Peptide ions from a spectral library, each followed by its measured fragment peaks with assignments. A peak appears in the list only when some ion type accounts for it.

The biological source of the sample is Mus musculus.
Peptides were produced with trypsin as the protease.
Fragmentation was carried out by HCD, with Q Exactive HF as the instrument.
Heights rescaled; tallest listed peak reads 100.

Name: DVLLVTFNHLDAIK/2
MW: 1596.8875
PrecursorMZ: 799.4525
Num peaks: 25
110.072 12 imm H
120.081 24 imm F
129.103 17 y1-H2O
130.086 16 y1-NH3
147.113 33 y1
173.130 8 internal VT-CO
185.166 8 internal VL-CO
187.108 36 a2
199.181 9 internal LL-CO
201.123 28 internal VT
213.160 8 internal VL
215.103 80 b2
227.175 15 internal LL
229.118 14 internal LD
260.196 9 y2
328.186 100 b3
441.271 34 b4
446.260 9 y4
529.787 9 y9++
696.401 12 y6
810.447 12 y7
957.517 18 y8
1058.563 52 y9
1157.628 39 y10
1270.722 14 y11
Certainty: secure, 99%

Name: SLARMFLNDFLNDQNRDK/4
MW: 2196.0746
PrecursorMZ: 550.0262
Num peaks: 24
120.081 43 imm F
129.102 12 y1-H2O
130.086 8 y1-NH3
147.113 15 y1
173.128 100 a2
201.123 47 b2
230.077 7 internal ND
244.166 7 a3
377.146 9 internal NDF
445.208 13 y7++
501.751 15 y8++
532.281 10 y4
559.300 6 b5
575.282 14 y9++
632.803 9 y10++
660.339 12 y5
666.330 13 y16+++
678.375 8 a6
689.819 15 y11++
706.370 22 b6
775.369 9 y6
872.387 11 y7-NH3
889.412 26 y7
1002.497 11 y8
Certainty: secure, 99%

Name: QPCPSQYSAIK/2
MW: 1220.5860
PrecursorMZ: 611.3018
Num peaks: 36
101.071 8 a1
129.102 100 y1-H2O
130.086 35 y1-NH3
136.076 10 imm Y
147.113 68 y1
157.098 8 internal PS-CO
167.082 6 internal PS-H2O
173.075 17 internal PC-CO
185.092 6 internal PS
198.124 6 a2
201.070 5 internal PC
208.108 21 b2-H2O
209.092 23 b2-NH3
216.099 5 internal SQ
260.197 18 y2
312.100 5 b3-NH3
313.151 9 internal PSQ
331.233 8 y3
418.266 18 y4
438.728 7 y8-NH3++
447.240 43 y8++
496.189 8 b5-NH3
581.329 22 y5
602.296 71 precursor-H2O++
623.258 7 b6-H2O
624.249 5 b6-NH3
634.285 6 internal PSQYSA
692.360 8 y6-NH3
709.391 11 y6
779.396 7 y7-NH3
796.419 23 y7
873.357 6 b8-H2O
893.472 19 y8
944.391 31 b9-H2O
996.485 18 y9
1057.471 11 b10-H2O
Certainty: secure, 99%